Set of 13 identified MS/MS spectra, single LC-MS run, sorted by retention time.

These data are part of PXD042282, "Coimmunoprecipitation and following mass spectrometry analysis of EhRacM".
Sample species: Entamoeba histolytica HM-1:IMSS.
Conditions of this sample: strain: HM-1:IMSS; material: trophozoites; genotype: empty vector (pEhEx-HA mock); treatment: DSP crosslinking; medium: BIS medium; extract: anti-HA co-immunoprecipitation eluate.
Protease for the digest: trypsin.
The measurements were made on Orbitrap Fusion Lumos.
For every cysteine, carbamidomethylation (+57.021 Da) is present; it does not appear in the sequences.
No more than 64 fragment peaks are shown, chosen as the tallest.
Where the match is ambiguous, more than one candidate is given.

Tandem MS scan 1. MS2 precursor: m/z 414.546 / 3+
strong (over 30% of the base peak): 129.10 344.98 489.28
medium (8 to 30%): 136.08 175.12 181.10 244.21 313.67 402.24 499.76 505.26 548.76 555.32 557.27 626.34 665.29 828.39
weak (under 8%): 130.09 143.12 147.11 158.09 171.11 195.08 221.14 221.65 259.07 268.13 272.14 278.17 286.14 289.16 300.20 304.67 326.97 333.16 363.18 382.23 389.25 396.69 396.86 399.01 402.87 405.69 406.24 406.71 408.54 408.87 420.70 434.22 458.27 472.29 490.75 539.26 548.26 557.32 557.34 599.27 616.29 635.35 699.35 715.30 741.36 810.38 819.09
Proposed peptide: KDGISDHSLNR [very high]
Theoretical neutral mass: 1240.6160 Da
Bond coverage: 9 of 10
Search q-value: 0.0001
Taxon: Entamoeba histolytica
Residues whose order the peaks leave open: G3-I4
Annotated peaks:
175.12 y1 +R
289.16 y2 +N
402.24 y3 +L
489.28 y4 +S
626.34 y5 +H
313.67 y5(2+)
741.36 y6 +D
828.39 y7 +S
499.76 y9(2+) +GI
557.27 y10(2+) +D
616.29 b6
420.70 b8(2+) +HS
158.09 y1-17
272.14 y2-17
304.67 y5-18(2+)
810.38 y7-18
405.69 y7-18(2+)
490.75 y9-18(2+)
548.26 y10-18(2+)
599.27 b6-17
408.54 parent-18(3+)
408.87 parent-17(3+)
286.14 int(DGI)
548.76 y10-18(2+) 13C

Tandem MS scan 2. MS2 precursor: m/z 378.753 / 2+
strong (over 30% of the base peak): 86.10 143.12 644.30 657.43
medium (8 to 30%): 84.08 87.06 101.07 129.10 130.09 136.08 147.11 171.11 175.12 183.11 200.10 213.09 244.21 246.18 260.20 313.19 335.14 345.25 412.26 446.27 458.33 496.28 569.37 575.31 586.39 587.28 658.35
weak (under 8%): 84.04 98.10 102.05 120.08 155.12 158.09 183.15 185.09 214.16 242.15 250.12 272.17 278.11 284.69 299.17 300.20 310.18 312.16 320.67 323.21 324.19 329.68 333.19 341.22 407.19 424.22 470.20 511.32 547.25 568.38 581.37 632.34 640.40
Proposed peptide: VAQIVVK [very high]
Theoretical neutral mass: 755.4905 Da
Bond coverage: 6 of 6
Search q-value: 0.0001
Taxon: Entamoeba histolytica
Residues whose order the peaks leave open: none
Annotated peaks:
147.11 y1 +K
246.18 y2 +V
345.25 y3 +V
458.33 y4 +I
586.39 y5 +Q
657.43 y6 +A
171.11 b2 +VA
299.17 b3 +Q
412.26 b4 +I
511.32 b5 +V
129.10 y1-18
130.09 y1-17
569.37 y5-17
640.40 y6-17
143.12 a2
200.10 int(AQ)
214.16 int(QI-28)
242.15 int(QI)
313.19 int(AQI)
341.22 int(QIV)
84.04 imm(Q-17)
84.08 imm(K-17)
86.10 imm(L/I)
101.07 imm(Q)

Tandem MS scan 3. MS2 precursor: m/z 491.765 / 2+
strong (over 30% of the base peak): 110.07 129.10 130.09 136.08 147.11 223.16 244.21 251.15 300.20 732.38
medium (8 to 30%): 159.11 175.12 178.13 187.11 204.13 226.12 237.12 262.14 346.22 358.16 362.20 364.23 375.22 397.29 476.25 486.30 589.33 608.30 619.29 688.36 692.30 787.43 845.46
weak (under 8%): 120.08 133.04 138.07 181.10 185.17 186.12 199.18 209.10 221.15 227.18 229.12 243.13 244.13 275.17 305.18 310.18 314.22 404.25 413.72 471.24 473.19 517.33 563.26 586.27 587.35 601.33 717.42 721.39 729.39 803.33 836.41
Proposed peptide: HIIEDLDK [very high]
Theoretical neutral mass: 981.5131 Da
Bond coverage: 6 of 7
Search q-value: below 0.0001
Taxon: Entamoeba histolytica
Residues whose order the peaks leave open: E4-D5
Annotated peaks:
147.11 y1 +K
262.14 y2 +D
375.22 y3 +L
619.29 y5 +ED
732.38 y6 +I
845.46 y7 +I
251.15 b2 +HI
364.23 b3 +I
608.30 b5 +ED
721.39 b6 +L
836.41 b7 +D
129.10 y1-18
130.09 y1-17
244.13 y2-18
346.22 b3-18
223.16 a2
199.18 int(II-28)
227.18 int(II)
229.12 int(DL)
243.13 int(IE)
358.16 int(IED)
471.24 int(IIED)
473.19 int(EDLD)
110.07 imm(H)

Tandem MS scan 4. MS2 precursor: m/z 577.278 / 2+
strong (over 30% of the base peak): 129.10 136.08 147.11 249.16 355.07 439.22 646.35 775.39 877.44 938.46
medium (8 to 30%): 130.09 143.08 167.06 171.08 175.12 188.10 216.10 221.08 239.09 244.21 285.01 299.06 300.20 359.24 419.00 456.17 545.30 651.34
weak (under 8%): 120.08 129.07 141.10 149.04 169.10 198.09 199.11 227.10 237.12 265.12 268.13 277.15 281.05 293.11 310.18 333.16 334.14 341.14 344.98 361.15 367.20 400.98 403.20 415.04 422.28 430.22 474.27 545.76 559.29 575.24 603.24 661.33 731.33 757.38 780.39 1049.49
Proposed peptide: NTYETADAIR [very high]
Theoretical neutral mass: 1152.5411 Da
Bond coverage: 7 of 9
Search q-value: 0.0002
Residues whose order the peaks leave open: N1-T2, A8-I9
Annotated peaks:
175.12 y1 +R
359.24 y3 +AI
474.27 y4 +D
545.30 y5 +A
646.35 y6 +T
775.39 y7 +E
938.46 y8 +Y
216.10 b2 +NT
757.38 y7-18
198.09 b2-18
361.15 b3-18
188.10 a2
136.08 imm(Y)

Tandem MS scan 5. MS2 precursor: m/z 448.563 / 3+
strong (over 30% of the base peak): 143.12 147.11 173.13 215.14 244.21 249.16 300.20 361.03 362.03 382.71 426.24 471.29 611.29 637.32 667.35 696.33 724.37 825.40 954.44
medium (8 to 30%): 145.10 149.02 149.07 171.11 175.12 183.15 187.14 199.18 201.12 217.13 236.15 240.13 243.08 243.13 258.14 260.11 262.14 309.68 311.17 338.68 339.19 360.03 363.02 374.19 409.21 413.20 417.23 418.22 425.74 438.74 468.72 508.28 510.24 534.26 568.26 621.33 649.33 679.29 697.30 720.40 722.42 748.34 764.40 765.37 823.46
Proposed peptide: YIIEKEEYEK [very high]
Theoretical neutral mass: 1342.6656 Da
Bond coverage: 6 of 9
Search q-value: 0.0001
Taxon: Entamoeba histolytica
Residues whose order the peaks leave open: Y1-I2, E7-E9
Annotated peaks:
147.11 y1 +K
568.26 y4 +EYE
697.30 y5 +E
825.40 y6 +K
413.20 y6(2+)
954.44 y7 +E
534.26 y8(2+) +I
258.14 y2-18
679.29 y5-18
468.72 y7-18(2+)
249.16 a2
Another precursor seems to contribute: MQEVFDK (2+), giving b2 260.11, y2 262.14, y3 409.21, y4 508.28, y5 637.32, y6 765.37

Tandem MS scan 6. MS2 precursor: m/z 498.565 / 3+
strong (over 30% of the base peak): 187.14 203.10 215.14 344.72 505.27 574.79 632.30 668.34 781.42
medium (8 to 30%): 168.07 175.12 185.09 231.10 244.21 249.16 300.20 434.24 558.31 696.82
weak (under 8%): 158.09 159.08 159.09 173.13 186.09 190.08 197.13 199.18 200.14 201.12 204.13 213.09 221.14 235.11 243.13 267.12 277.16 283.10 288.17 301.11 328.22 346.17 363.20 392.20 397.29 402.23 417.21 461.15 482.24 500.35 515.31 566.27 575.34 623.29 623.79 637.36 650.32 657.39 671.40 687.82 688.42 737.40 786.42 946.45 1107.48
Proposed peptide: TEDGQCDLPFRR [very high]
Theoretical neutral mass: 1492.6729 Da
Bond coverage: 8 of 11
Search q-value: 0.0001
Residues whose order the peaks leave open: G4-Q5, P9-R11
Annotated peaks:
175.12 y1 +R
575.34 y4 +PFR
288.17 y4(2+)
688.42 y5 +L
344.72 y5(2+)
402.23 y6(2+) +D
482.24 y7(2+) +C
574.79 y9(2+) +GQ
632.30 y10(2+) +D
696.82 y11(2+) +E
231.10 b2 +TE
158.09 y1-17
558.31 y4-17
671.40 y5-17
786.42 y6-17
946.45 y7-17
566.27 y9-17(2+)
623.29 y10-18(2+)
623.79 y10-17(2+)
687.82 y11-18(2+)
213.09 b2-18
203.10 a2
301.11 int(DGQ)
461.15 int(DGQC)

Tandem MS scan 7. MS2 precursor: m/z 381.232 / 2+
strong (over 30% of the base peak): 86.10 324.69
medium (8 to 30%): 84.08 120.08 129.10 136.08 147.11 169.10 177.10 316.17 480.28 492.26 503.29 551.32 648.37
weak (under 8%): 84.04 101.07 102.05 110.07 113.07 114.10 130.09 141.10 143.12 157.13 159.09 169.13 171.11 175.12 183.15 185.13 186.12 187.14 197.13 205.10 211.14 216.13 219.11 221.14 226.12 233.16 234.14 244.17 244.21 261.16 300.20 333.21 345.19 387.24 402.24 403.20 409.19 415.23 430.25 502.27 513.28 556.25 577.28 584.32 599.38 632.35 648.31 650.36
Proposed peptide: IPAFVSK [very high]
Theoretical neutral mass: 760.4483 Da
Bond coverage: 6 of 6
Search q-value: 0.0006
Taxon: Entamoeba histolytica
Residues whose order the peaks leave open: none
Annotated peaks:
147.11 y1 +K
234.14 y2 +S
333.21 y3 +V
480.28 y4 +F
551.32 y5 +A
648.37 y6 +P
324.69 y6(2+)
211.14 b2 +IP
129.10 y1-18
130.09 y1-17
216.13 y2-18
183.15 a2
141.10 int(PA-28)
169.10 int(PA)
219.11 int(AF)
316.17 int(PAF)
415.23 int(PAFV)
502.27 int(PAFVS)
84.08 imm(K-17)
86.10 imm(L/I)
120.08 imm(F)

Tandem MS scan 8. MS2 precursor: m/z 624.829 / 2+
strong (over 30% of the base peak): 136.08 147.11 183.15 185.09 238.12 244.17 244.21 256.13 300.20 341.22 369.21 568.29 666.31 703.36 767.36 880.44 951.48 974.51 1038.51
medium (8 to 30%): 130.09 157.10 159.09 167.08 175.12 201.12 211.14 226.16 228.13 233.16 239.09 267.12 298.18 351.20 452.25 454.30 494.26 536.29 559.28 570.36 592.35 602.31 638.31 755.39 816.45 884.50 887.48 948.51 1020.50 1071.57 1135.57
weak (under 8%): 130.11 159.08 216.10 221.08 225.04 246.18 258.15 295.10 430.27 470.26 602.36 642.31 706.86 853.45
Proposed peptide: IPSALTGDTM(ox)VK [very high]
Theoretical neutral mass: 1247.6431 Da
Bond coverage: 9 of 11
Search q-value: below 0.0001
Taxon: Entamoeba histolytica
Residues whose order the peaks leave open: G7-D8, T9-M10
Annotated peaks:
147.11 y1 +K
246.18 y2 +V
494.26 y4 +TM(ox)
666.31 y6 +GD
767.36 y7 +T
880.44 y8 +L
951.48 y9 +A
1038.51 y10 +S
1135.57 y11 +P
568.29 y11(2+)
211.14 b2 +IP
298.18 b3 +S
369.21 b4 +A
755.39 b8
130.09 y1-17
430.27 y4-64
703.36 y7-64
816.45 y8-64
887.48 y9-64
974.51 y10-64
1020.50 y10-18
1071.57 y11-64
536.29 y11-64(2+)
559.28 y11-18(2+)
351.20 b4-18
183.15 a2
341.22 a4
157.10 int(PS-28)
159.08 int(SA)
167.08 int(PS-18)
185.09 int(PS)
238.12 int(PSA-18)
256.13 int(PSA)
470.26 int(PSALT)

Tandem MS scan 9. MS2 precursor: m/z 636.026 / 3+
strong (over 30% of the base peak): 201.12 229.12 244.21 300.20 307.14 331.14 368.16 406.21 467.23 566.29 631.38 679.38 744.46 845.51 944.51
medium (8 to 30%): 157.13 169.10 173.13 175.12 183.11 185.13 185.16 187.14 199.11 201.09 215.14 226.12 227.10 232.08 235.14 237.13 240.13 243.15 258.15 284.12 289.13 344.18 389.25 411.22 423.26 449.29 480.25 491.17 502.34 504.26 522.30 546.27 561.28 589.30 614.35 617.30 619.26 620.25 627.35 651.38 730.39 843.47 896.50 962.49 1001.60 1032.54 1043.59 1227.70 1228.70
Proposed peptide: TEHVVIPEGVTIEINKK [very high]
Theoretical neutral mass: 1905.0571 Da
Bond coverage: 11 of 16
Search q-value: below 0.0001
Taxon: Entamoeba histolytica
Residues whose order the peaks leave open: T1-H3, P7-E8, N15-K17
Annotated peaks:
389.25 y3 +NKK
502.34 y4 +I
631.38 y5 +E
744.46 y6 +I
845.51 y7 +T
423.26 y7(2+)
1001.60 y9 +GV
1227.70 y11 +PE
614.35 y11(2+)
368.16 b3 +TEH
467.23 b4 +V
566.29 b5 +V
679.38 b6 +I
962.49 b9 +PEG
651.38 a6
240.13 int(GVT-18)
258.15 int(GVT)
284.12 int(PEG)
344.18 int(TIE)
449.29 int(HVVI)
1228.70 y11 13C

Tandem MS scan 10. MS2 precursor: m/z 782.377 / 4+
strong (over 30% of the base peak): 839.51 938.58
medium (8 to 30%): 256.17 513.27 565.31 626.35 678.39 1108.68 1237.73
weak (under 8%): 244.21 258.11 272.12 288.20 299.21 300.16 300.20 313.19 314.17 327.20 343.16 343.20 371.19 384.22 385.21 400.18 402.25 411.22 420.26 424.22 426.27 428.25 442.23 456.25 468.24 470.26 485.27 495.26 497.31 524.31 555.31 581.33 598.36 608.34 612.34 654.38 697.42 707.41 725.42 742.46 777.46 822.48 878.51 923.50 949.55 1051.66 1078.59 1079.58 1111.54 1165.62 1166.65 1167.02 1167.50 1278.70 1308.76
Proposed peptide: NPM(ox)KFDGVDDM(ox)SQLTHLSEATVLYNLR [high]
Theoretical neutral mass: 3125.4798 Da
Bond coverage: 11 of 26
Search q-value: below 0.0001
Taxon: Entamoeba histolytica
Residues whose order the peaks leave open: N1-V8, D9-H16, L26-R27
Annotated peaks:
288.20 y2 +LR
402.25 y3 +N
565.31 y4 +Y
678.39 y5 +L
777.46 y6 +V
878.51 y7 +T
949.55 y8 +A
1078.59 y9 +E
1165.62 y10 +S
1278.70 y11 +L
1111.54 y19(2+)

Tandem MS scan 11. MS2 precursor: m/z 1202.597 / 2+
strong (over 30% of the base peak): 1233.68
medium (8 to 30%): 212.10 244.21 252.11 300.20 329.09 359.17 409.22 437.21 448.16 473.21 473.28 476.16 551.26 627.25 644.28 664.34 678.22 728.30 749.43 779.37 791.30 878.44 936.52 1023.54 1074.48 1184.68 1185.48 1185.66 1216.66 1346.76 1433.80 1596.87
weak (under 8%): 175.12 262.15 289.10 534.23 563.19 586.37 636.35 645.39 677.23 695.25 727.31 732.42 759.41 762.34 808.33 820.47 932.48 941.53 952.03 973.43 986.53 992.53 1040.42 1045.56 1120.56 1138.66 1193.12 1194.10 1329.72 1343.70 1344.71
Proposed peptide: QCGFSDIYSIPISGFSGLNLTK [high]
Theoretical neutral mass: 2403.1780 Da
Bond coverage: 10 of 21
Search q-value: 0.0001
Taxon: Entamoeba histolytica
Residues whose order the peaks leave open: Q1-C2, G3-D6, P11-I12, G14-F15, G17-K22
Annotated peaks:
645.39 y6
732.42 y7 +S
936.52 y9 +GF
1023.54 y10 +S
1233.68 y12 +PI
1346.76 y13 +I
1433.80 y14 +S
1596.87 y15 +Y
289.10 b2 +QC
695.25 b6
808.33 b7 +I
1216.66 y12-17
329.09 b3-17
476.16 b4-17
563.19 b5-17
677.23 b6-18
678.22 b6-17
791.30 b7-17
1040.42 b9-18

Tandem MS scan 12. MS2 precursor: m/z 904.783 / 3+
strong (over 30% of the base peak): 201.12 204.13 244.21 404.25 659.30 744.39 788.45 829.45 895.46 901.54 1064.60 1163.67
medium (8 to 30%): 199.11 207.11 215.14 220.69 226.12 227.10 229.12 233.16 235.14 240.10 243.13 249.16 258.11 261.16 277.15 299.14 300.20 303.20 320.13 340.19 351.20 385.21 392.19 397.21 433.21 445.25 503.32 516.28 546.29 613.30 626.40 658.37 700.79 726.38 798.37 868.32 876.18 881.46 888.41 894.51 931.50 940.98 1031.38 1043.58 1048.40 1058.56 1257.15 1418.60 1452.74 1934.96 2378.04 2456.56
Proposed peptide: YYNSGNADYISTSIVYIGDLVTVGK [high]
Theoretical neutral mass: 2711.3330 Da
Bond coverage: 9 of 24
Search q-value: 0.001
Taxon: Entamoeba histolytica
Residues whose order the peaks leave open: Y1-Y9, I10-I14, G18-L20, G24-K25
Annotated peaks:
204.13 y2 +GK
303.20 y3 +V
404.25 y4 +T
503.32 y5 +V
788.45 y8 +GDL
901.54 y9 +I
1064.60 y10 +Y
1163.67 y11 +V
1048.40 b9
868.32 b8-17
1031.38 b9-17
1418.60 b13-18
299.14 a2
385.21 int(GDLV)

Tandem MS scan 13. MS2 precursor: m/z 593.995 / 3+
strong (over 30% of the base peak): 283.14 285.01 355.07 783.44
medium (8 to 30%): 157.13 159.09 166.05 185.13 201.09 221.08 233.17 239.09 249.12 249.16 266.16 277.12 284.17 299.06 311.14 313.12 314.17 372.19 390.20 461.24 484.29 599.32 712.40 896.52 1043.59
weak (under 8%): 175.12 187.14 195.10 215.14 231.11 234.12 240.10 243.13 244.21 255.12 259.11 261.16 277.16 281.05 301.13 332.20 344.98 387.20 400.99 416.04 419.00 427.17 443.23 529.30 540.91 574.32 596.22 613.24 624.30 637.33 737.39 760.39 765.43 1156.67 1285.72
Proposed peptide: FYIAELFLAIDSIHK [very high]
Theoretical neutral mass: 1778.9607 Da
Bond coverage: 10 of 14
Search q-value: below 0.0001
Taxon: Entamoeba histolytica
Residues whose order the peaks leave open: F1-Y2, I3-A4, S12-I13, H14-K15
Annotated peaks:
284.17 y2 +HK
484.29 y4 +SI
599.32 y5 +D
712.40 y6 +I
783.44 y7 +A
896.52 y8 +L
1043.59 y9 +F
1156.67 y10 +L
1285.72 y11 +E
311.14 b2 +FY
624.30 b5 +IAE
737.39 b6 +L
266.16 y2-18
765.43 y7-18
283.14 a2
314.17 int(IAE)
332.20 int(FLA)
372.19 int(ELF-18)
390.20 int(ELF)
461.24 int(AELF)